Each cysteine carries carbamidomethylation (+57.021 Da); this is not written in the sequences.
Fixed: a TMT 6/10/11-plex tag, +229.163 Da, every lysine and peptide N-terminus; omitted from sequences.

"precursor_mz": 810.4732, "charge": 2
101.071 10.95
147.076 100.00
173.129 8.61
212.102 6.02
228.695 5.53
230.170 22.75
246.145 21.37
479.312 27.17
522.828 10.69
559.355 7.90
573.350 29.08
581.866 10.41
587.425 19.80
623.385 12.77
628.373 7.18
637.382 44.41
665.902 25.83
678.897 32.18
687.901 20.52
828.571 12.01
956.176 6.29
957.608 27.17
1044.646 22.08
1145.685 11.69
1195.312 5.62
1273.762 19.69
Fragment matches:
- y(1)+, 147.076
- b(7)++, 637.382
- b(8)-H2O++, 678.897
- b(6)++, 573.350
- b(4)+, 957.608
- cleaved tag, 230.170
- b(5)+, 1044.646
- y(2)+, 246.145
- b(8)++, 687.901
- b(1)+, 587.425
- b(7)+, 1273.762
- b(3)+, 828.571
- b(6)+, 1145.685
- immonium Q, 101.071
- b(5)++, 522.828
- b(7)-H2O++, 628.373
Candidate: KLQESTQTVQ - firm
Modifications: only the fixed ones
Chemical formula: C64[13C]8H124N16[15N]2O23
Monoisotopic mass: 1618.9296 Da
Intensity explained: 78%
Neutral mass: 1618.932 Da
Peptide ends: one end was not made by the enzyme
Residues whose order the peaks leave open: L2-Q3

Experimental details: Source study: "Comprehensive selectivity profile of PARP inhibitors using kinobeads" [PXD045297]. Taxonomy: Homo sapiens. Sample conditions: material: lysate mix of HEK293, K-562, HepG2 cells and placenta; method: kinobeads pull-down, TMT labelled. Protein digestion was performed with trypsin.